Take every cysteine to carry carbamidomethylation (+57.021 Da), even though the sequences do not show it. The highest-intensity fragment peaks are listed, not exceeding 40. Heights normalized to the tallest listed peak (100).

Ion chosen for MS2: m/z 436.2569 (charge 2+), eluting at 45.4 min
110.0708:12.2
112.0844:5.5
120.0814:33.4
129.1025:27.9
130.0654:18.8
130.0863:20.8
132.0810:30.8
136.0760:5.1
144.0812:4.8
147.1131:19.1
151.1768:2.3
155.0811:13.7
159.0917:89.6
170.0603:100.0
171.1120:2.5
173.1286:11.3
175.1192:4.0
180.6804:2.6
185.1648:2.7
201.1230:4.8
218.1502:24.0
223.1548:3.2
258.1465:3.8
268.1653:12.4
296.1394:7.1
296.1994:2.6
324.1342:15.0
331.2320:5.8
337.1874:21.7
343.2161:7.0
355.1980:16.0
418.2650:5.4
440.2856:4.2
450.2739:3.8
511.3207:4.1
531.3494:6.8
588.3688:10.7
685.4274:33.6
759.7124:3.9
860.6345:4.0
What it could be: {"WPGLSIAK": 0.99}
Modified residues: none | Monoisotopic mass: 870.4963 Da | Error: +3.3 ppm | Protein match: DUF2179 domain-containing protein (TPE_1185, S5ZU36) | Precursor neutral mass: 870.499 Da | Order taken from the database: none
Peak assignments: 147.1131 is y1, 218.1502 is y2, 331.2320 is y3, 418.2650 is y4, 531.3494 is y5, 588.3688 is y6, 685.4274 is y7, 343.2161 is y7^2, 129.1025 is y1-18, 130.0863 is y1-17, 201.1230 is y2-17, 258.1465 is int(GLS), 268.1653 is int(PGL), 355.1980 is int(PGLS), 159.0917 is imm W

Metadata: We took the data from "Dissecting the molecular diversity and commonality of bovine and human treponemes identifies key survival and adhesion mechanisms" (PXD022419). Sample conditions: organism: Treponema pedis; material: cell pellet. Digestion enzyme: trypsin. Mass spectrometer: Q Exactive.